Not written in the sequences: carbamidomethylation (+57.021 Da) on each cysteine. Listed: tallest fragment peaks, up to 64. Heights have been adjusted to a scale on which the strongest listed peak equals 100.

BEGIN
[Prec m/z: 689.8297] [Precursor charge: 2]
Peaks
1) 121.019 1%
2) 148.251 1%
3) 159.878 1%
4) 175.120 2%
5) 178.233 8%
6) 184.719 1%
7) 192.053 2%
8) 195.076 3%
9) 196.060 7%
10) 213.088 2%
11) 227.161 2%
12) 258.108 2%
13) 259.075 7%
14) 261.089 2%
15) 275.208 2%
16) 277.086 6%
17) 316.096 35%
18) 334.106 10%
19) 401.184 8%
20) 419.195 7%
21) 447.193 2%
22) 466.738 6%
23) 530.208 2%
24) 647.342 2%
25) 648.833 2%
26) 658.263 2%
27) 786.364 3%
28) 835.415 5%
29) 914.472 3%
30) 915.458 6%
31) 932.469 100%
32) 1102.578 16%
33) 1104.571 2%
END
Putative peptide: EM[Oxidation]GLPTSDEQKK
Certainty: near certain, 99%
Formula: C56H95N15O23S
Precursor error: +0.2 ppm
Matched intensity: 78%
Bonds covered: 6 of 11
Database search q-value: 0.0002
Stretches of unproven order: E1-M2, T6-S7, D8-Q10
Assignments:
- 213.088: b2-64
- 258.108: int EQ
- 259.075: b2-18
- 275.208: y2
- 277.086: b2
- 316.096: b3-18
- 334.106: b3
- 419.195: a4
- 447.193: b4
- 466.738: y8^2
- 530.208: int PTSDE
- 647.342: y5
- 835.415: y7
- 932.469: y8
- 1102.578: y10

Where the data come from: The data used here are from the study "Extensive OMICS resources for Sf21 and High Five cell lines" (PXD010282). Species in the dataset: Spodoptera frugiperda and Trichoplusia ni. Enzyme used for proteolysis: trypsin. Peaks come from MaxQuant's processed lists, in which most multiply charged fragments are given as 1+.